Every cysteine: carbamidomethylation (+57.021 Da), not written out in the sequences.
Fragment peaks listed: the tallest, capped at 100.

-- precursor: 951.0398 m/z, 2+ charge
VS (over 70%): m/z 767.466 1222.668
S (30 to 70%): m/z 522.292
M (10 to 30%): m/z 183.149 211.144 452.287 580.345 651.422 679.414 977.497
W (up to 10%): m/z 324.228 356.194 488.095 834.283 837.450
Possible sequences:
#1 PLLQGAVPAASEPPVLDVK	90%
Calculated monoisotopic mass: 1900.0670 Da; Mass error: -1.0 ppm; Bonds covered: 6 of 18; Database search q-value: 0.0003
Peak assignments: {"a2": 183.149, "b2": 211.144, "b3": 324.228, "int(QGAV)": 356.194, "b4": 452.287, "int(PPVLD)": 522.292, "b6": 580.345, "a7": 651.422, "b7": 679.414, "y7": 767.466, "y12": 1222.668}

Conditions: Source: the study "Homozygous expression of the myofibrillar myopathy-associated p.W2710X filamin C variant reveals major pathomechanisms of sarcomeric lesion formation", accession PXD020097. The analysed material came from Mus musculus. Recorded for this sample: material: soleus muscle fiber sarcoplasm, laser-microdissected; extract: tryptic digest. Digestion enzyme: trypsin. The data come from Q Exactive.